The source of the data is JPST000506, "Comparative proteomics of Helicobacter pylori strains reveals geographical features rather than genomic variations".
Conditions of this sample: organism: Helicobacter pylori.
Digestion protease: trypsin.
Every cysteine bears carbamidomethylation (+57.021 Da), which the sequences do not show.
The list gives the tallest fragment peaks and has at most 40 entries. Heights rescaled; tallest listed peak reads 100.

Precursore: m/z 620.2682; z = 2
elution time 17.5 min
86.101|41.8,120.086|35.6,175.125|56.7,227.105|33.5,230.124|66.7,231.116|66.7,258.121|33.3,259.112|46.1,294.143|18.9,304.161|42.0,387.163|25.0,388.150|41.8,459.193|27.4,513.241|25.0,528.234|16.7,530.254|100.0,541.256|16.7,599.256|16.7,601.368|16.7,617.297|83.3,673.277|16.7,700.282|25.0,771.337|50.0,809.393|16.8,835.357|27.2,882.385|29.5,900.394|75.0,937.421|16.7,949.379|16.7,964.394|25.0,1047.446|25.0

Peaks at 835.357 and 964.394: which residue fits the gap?
The match is glutamate (E): gap 129.037, residue mass 129.043.

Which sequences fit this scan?
QFEAM(ox)SPEER (confident, 99%)

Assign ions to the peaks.
258.12 is b2-H2O; 259.11 is b2-NH3; 304.16 is y2; 387.16 is b3-H2O; 388.15 is b3-NH3; 459.19 is b4-NH3; 530.25 is y4; 617.30 is y5; 835.36 is y7; 964.39 is y8

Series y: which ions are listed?
y2, y4, y5, y7 and y8.